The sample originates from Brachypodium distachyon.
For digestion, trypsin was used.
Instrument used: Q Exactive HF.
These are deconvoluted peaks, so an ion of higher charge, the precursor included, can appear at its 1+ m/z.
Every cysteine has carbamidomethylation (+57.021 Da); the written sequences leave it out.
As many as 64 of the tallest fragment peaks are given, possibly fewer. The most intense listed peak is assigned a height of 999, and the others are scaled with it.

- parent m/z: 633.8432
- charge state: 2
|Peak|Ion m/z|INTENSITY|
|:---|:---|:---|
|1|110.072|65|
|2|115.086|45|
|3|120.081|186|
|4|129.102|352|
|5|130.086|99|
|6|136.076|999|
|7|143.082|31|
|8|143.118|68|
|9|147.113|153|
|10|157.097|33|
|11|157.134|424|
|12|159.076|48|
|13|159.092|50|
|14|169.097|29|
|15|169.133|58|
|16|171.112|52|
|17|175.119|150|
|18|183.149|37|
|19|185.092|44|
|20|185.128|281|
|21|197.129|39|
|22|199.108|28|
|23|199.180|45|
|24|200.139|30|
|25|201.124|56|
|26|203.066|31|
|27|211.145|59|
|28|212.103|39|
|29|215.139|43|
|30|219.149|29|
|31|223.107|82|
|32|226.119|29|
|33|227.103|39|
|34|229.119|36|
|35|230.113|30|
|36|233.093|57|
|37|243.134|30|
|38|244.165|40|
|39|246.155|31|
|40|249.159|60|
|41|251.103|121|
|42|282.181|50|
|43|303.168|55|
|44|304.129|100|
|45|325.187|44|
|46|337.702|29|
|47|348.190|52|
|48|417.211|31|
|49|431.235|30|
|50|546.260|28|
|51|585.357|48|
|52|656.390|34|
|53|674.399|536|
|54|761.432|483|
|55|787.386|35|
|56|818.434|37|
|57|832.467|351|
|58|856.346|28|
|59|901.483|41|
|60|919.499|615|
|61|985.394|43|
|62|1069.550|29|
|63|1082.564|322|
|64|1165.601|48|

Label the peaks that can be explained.
120.081 F immonium; 136.076 Y immonium; 157.097 internal-SP-CO; 157.134 a2; 159.076 internal-SA; 169.097 internal-PA; 175.119 y1; 185.092 internal-SP; 185.128 b2; 223.107 internal-YS-CO; 233.093 internal-YS-H2O; 246.155 y2; 251.103 internal-YS; 282.181 internal-PAL; 337.702 y6²⁺; 348.190 b3; 417.211 b4-H2O; 674.399 y6; 761.432 y7; 832.467 y8; 901.483 y9-H2O; 919.499 y9; 1082.564 y10

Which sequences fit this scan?
ALYSASPALFAR
P(correct): 99%
Not ruled out: -

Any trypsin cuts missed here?
There are none.

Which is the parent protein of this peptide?
Galactokinase (LOC100824538, I1GL87), residues 46 to 57.